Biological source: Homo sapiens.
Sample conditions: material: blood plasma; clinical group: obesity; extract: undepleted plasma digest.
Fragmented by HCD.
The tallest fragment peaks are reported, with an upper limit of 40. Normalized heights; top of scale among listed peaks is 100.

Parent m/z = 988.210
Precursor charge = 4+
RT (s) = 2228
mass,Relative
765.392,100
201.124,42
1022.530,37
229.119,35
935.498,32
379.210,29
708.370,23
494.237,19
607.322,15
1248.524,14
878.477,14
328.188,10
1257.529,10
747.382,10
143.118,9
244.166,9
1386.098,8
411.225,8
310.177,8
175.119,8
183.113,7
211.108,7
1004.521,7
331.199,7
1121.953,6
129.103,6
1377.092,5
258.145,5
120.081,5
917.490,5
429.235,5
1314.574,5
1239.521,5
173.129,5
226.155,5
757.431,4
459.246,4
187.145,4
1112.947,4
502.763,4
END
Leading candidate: (+42.01)-GHKEVTKEVVTSEDGSDC(+57.02)PEAMDLGTLSGIGTLDGFR 90%
PTMs: acetylation on the N-terminus and carbamidomethylation on C18 | Elemental formula: C165H265N45O63S2 | Monoisotopic mass: 3948.8357 Da | Share of listed intensity explained: 80% | Cleavages seen: 9 of 36 | Source protein: Fibrinogen alpha chain (FGA, P02671) | Organism: Homo sapiens | Observed mass: 3948.811 Da
Assigned peaks:
mz,ion
120.081,imm(F)
173.129,internal VT-28
175.119,y1
183.113,internal VT-18
201.124,internal VT
211.108,internal EV-18
229.119,internal EV
258.145,internal KE
310.177,internal EVV-18
328.188,internal EVV
379.210,y3
429.235,internal EVVT
459.246,y9-18^2+
494.237,b4
502.763,y10-18^2+
607.322,y5
708.370,y6
747.382,y7-18
765.392,y7
878.477,y8
917.490,y9-18
935.498,y9
1004.521,y10-18
1022.530,y10